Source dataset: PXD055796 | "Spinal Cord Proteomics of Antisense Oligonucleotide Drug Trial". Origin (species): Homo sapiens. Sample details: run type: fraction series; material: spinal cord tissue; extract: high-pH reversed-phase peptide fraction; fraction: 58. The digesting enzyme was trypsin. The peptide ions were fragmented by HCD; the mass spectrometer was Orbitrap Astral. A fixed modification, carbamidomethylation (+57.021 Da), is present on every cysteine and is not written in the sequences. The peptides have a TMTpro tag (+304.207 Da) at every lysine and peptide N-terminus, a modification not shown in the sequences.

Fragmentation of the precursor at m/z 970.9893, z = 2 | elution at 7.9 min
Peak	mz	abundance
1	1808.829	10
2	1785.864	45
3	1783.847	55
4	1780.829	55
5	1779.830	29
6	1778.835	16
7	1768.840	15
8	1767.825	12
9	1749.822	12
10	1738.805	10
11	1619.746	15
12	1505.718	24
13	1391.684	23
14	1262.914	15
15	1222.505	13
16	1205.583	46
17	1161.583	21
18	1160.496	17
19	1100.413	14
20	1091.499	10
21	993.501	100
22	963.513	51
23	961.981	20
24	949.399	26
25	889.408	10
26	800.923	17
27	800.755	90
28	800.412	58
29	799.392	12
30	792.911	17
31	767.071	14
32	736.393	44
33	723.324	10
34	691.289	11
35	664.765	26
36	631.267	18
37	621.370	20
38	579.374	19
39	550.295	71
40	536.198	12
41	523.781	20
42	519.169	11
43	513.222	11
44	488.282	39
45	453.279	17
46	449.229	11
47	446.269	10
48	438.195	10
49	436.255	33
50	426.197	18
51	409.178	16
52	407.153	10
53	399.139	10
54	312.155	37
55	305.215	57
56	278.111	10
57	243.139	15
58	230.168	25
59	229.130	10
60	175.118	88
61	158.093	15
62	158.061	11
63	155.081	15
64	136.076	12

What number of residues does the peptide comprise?
Peptide length = 14 residues.

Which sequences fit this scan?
{"MNVSPDVNYEELAR": "very high"}

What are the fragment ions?
imm. Y (136.08); y1-NH3 (158.09); y1 (175.12); y2-NH3 (229.13); intact tag (305.22); PDV internal (312.16); NYE internal (407.15); PDVN internal (426.20); b1 (436.26); y4 (488.28); NYEE internal (536.20); b2 (550.30); a3 (621.37); b4 (736.39); p-H2O++ (961.98); y8 (993.50); y9-NH3 (1091.50); b8 (1161.58); y10 (1205.58); y12 (1391.68); y13 (1505.72); b13-NH3 (1749.82)

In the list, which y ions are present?
y1, y4, y8, y10, y12 and y13.